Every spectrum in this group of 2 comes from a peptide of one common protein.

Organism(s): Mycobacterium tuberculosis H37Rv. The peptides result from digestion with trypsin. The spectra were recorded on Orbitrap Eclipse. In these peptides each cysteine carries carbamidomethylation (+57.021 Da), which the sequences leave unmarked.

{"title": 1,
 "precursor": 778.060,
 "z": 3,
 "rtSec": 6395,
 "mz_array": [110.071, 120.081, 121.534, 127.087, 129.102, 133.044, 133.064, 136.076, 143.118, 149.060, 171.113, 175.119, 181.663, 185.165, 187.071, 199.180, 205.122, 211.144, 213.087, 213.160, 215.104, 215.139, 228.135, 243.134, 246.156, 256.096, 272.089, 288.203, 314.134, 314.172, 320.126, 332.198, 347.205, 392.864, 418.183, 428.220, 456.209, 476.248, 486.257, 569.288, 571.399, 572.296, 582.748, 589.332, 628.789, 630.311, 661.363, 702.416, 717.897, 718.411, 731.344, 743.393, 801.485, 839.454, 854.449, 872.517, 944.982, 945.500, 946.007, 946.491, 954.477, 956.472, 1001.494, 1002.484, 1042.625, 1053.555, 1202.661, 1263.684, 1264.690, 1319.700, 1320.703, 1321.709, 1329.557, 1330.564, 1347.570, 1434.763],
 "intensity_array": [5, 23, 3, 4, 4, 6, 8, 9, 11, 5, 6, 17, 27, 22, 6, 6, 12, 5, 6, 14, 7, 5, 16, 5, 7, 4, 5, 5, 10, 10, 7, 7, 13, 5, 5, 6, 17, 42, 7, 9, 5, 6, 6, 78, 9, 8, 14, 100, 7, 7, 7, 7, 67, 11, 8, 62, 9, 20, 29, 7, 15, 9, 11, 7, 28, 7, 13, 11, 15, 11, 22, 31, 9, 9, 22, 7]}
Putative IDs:
#1 IVTGDGSLEEECGLAVLIETAR - very strong
Assignments: [(133.044, "imm(C(cam))"), (143.118, "int GL-28"), (171.113, "int GL"), (175.119, "y1"), (185.165, "a2"), (213.160, "b2"), (215.139, "int LE-28"), (243.134, "int LE"), (246.156, "y2"), (347.205, "y3"), (476.248, "y4"), (486.257, "b5"), (589.332, "y5"), (630.311, "b7"), (702.416, "y6"), (743.393, "b8"), (801.485, "y7"), (872.517, "y8"), (1042.625, "y10"), (1202.661, "y11"), (1329.557, "b13-18"), (1330.564, "b13-18 isotope"), (1347.570, "b13")]

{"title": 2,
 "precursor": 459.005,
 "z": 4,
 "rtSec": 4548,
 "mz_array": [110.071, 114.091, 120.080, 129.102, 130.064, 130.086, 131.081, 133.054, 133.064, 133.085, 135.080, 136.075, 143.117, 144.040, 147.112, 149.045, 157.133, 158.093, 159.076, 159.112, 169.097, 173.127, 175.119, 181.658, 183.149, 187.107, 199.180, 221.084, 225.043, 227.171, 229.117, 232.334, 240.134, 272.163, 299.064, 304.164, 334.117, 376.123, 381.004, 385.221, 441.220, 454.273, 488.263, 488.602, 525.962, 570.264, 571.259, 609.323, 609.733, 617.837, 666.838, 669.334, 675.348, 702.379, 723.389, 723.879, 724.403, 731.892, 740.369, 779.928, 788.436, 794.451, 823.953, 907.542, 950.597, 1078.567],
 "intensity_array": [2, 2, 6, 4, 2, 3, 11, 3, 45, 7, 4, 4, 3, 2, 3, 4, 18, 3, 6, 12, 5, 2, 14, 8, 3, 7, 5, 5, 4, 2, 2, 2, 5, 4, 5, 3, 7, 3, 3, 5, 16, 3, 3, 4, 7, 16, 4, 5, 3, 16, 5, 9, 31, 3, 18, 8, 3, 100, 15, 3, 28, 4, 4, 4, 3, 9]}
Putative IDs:
#1 VSAILDRPLQAVEHER - very strong
Assignments: [(110.071, "imm(H)"), (131.081, "int SA-28"), (158.093, "y1-17"), (159.076, "int SA"), (159.112, "a2"), (169.097, "b2-18"), (175.119, "y1"), (187.107, "b2"), (229.117, "int LD"), (240.134, "b3-18"), (272.163, "int SAI"), (304.164, "y2"), (385.221, "int LDR"), (441.220, "y3"), (488.263, "y12(3+)"), (488.602, "y12(3+) isotope"), (525.962, "y13(3+)"), (570.264, "y4"), (609.323, "y10-17(2+)"), (617.837, "y10(2+)"), (666.838, "y11-17(2+)"), (669.334, "y5"), (675.348, "y11(2+)"), (731.892, "y12(2+)"), (740.369, "y6"), (779.928, "y13-17(2+)"), (788.436, "y13(2+)"), (823.953, "y14(2+)"), (1078.567, "y9")]

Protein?
Uncharacterized glycosyl hydrolase Rv3401 (Rv3401, P9WN13).

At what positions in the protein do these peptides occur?
VSAILDRPLQAVEHER (187-202), IVTGDGSLEEECGLAVLIETAR (443-464).

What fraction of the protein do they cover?
Sequence coverage is 5% (38 of 786 residues).